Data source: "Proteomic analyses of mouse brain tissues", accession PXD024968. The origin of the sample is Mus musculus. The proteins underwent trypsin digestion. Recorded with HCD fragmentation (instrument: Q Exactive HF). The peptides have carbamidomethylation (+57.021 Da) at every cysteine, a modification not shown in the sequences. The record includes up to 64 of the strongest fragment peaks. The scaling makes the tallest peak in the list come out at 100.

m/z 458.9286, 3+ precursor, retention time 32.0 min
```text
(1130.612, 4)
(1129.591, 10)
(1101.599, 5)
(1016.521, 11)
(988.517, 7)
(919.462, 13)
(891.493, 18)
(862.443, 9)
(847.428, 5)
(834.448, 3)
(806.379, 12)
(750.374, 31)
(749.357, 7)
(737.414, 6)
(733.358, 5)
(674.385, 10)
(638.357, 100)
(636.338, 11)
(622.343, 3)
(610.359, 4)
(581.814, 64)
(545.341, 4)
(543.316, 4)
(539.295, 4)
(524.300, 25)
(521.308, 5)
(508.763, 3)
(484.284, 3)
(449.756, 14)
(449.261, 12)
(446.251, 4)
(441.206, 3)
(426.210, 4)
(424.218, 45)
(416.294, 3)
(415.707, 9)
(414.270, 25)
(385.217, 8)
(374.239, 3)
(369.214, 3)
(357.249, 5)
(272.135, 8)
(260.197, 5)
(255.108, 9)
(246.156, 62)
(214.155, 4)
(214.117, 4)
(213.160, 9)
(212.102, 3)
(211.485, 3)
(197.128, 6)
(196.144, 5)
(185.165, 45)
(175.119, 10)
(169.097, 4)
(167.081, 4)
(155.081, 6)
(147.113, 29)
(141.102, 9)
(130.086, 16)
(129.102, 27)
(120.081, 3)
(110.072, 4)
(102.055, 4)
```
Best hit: VLDRPGPPEGPLK (99%)
Modifications: none
Elemental formula: C62H103N17O18
Mass error: -2.0 ppm
Cleavages seen: 9 of 12
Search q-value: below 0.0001
From protein: Titin (Ttn, A2ASS6)
Location: 26587-26599
Precursor neutral mass: 1373.764 Da
Matched peaks:
```text
(1130.612, 4) none
(1129.591, 10) none
(1101.599, 5) none
(1016.521, 11) none
(988.517, 7) none
(919.462, 13) none
(891.493, 18) y9
(862.443, 9) none
(847.428, 5) none
(834.448, 3) none
(806.379, 12) none
(750.374, 31) none
(749.357, 7) none
(737.414, 6) y7
(733.358, 5) none
(674.385, 10) none
(638.357, 100) b6
(636.338, 11) none
(622.343, 3) none
(610.359, 4) none
(581.814, 64) y11^2
(545.341, 4) none
(543.316, 4) y5
(539.295, 4) none
(524.300, 25) y10^2
(521.308, 5) none
(508.763, 3) none
(484.284, 3) b4
(449.756, 14) none
(449.261, 12) none
(446.251, 4) y9^2
(441.206, 3) none
(426.210, 4) int(DRPG)
(424.218, 45) none
(416.294, 3) none
(415.707, 9) none
(414.270, 25) y4
(385.217, 8) int(LDR)
(374.239, 3) none
(369.214, 3) y7^2
(357.249, 5) y3
(272.135, 8) int(DR)
(260.197, 5) y2
(255.108, 9) none
(246.156, 62) none
(214.155, 4) none
(214.117, 4) none
(213.160, 9) b2
(212.102, 3) none
(211.485, 3) none
(197.128, 6) none
(196.144, 5) none
(185.165, 45) a2
(175.119, 10) none
(169.097, 4) none
(167.081, 4) none
(155.081, 6) int(PG)
(147.113, 29) y1
(141.102, 9) none
(130.086, 16) y1-NH3
(129.102, 27) y1-H2O
(120.081, 3) none
(110.072, 4) none
(102.055, 4) imm. E
```
Likely interfering peptide: APNDFNLK, 2+, precursor 459.74. Ions: 169.097 b2, 374.239 y3, 521.308 y4, 636.338 y5, 750.374 y6, 847.428 y7